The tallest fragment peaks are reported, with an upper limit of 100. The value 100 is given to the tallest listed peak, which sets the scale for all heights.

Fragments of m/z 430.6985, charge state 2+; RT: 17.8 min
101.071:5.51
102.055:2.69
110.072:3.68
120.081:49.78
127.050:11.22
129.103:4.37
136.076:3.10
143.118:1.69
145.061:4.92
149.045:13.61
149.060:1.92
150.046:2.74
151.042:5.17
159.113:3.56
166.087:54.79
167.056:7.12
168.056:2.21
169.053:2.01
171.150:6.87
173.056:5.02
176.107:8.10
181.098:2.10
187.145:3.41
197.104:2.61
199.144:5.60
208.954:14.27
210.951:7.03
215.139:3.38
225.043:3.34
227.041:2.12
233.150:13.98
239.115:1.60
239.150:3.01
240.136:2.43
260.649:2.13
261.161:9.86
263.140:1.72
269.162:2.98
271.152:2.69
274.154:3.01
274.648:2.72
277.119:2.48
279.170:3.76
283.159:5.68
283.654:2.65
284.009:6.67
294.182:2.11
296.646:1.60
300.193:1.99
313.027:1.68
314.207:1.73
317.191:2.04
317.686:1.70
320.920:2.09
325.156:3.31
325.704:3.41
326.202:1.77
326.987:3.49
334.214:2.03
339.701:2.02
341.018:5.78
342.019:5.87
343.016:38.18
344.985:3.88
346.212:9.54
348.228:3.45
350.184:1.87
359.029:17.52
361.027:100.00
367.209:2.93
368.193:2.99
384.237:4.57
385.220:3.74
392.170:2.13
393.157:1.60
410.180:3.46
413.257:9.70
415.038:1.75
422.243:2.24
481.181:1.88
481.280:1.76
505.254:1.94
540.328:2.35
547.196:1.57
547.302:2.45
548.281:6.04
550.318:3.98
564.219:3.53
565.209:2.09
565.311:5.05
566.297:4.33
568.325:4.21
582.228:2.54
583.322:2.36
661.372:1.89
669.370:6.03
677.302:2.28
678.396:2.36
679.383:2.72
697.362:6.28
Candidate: GDGNHTLF - very weak
Annotated peaks: 166.087 y1; 120.081 imm. F; 261.161 y2-H2O; 173.056 b2; 145.061 a2; 279.170 y2; 110.072 imm. H; 564.219 b6-H2O; 410.180 int GNHT; 582.228 b6; 677.302 b7-H2O; 481.181 b5

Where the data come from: The sample was taken from Homo sapiens. Experimental condition: material: sperm; extract: acid-extracted protamines, gel bands of protamine 1 and 2. The proteins were cleaved with chymotrypsin. Data acquired on Orbitrap Fusion Lumos.